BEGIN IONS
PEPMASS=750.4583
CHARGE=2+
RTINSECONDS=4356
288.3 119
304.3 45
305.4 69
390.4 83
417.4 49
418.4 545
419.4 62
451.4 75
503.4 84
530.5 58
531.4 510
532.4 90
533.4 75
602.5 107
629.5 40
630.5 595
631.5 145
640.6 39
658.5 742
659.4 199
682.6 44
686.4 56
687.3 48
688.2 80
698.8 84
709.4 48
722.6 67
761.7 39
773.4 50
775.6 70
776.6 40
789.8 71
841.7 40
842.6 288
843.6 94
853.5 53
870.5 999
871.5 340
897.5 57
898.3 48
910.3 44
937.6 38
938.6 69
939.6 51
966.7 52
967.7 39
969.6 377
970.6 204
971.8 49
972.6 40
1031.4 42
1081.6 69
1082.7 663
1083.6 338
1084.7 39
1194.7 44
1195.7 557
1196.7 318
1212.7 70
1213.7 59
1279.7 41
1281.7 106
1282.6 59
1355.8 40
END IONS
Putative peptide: [+304.2054]-LLVPDIQEIR
Match probability: 98%
Elemental formula: C61[13C]7H118N17[15N]O19; Mass error: -0.4 ppm; Explained intensity: 77%; Cleavages seen: 7 of 9; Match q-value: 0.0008
Assigned peaks: {"288.3": "y2", "390.4": "a1", "417.4": "y3", "418.4": "b1", "419.4": "b1 iso1", "503.4": "a2", "531.4": "b2", "532.4": "b2 iso1", "602.5": "a3", "630.5": "b3", "631.5": "b3 iso1", "658.5": "y5", "659.4": "y5 iso1", "773.4": "y6", "842.6": "b5", "843.6": "b5 iso1", "853.5": "y7-NH3", "870.5": "y7", "871.5": "y7 iso1", "937.6": "b6-H2O", "969.6": "y8", "970.6": "y8 iso1", "1082.7": "y9", "1194.7": "b8-H2O", "1195.7": "b8-NH3", "1196.7": "b8-NH3 iso1", "1212.7": "b8", "1213.7": "b8 iso1"}

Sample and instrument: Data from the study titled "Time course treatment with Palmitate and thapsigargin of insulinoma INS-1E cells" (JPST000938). Sampled organism(s): Rattus rattus. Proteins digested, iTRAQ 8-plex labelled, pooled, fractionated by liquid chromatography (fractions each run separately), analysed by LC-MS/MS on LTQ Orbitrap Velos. The sample: material: INS-1E insulinoma cells; strain: INS-1E. Digestion protease: trypsin. Note that the data were acquired on LTQ Orbitrap Velos with CID fragmentation. Low-resolution MS/MS; allow 0.5 m/z on fragment masses.